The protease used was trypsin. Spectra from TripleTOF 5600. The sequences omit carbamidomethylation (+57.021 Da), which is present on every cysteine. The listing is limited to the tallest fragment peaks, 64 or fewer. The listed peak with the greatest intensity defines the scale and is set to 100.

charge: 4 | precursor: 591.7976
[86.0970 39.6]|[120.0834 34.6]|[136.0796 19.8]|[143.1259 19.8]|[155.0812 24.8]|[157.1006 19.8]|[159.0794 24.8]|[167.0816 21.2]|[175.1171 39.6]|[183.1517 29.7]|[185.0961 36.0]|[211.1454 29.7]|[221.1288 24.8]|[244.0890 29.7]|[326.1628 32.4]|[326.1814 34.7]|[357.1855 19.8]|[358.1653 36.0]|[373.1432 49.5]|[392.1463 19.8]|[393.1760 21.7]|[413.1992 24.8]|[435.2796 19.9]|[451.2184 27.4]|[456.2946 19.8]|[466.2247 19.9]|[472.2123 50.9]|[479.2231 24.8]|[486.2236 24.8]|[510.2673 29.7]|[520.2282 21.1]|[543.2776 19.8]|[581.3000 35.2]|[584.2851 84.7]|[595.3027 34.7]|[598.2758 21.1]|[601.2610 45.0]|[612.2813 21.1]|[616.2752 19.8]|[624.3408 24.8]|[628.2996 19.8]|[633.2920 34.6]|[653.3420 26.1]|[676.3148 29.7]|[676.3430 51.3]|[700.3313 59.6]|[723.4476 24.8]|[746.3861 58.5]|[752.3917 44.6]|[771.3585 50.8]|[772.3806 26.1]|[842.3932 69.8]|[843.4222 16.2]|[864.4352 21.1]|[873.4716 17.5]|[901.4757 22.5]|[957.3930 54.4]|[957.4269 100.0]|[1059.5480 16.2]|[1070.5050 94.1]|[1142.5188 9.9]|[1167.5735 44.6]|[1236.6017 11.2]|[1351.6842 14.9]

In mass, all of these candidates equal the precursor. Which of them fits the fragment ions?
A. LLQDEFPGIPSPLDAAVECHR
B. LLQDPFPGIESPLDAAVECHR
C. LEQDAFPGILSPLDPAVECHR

A

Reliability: 99%
Identified fragments: immonium L/I = 86.0970; immonium F = 120.0834; int(PG) = 155.0812; y1 = 175.1171; int(IP-CO) = 183.1517; int(IP) = 211.1454; int(DEF) = 392.1463; y12+++ = 451.2184; y3 = 472.2123; y8++ = 479.2231; int(LQDE) = 486.2236; b5-H2O = 581.3000; y10++ = 584.2851; y4 = 601.2610; y12++ = 676.3148; y5 = 700.3313; b6 = 746.3861; y6 = 771.3585; y7 = 842.3932; b7 = 843.4222; y8 = 957.4269; y9 = 1070.5050; y10 = 1167.5735; y11-H2O = 1236.6017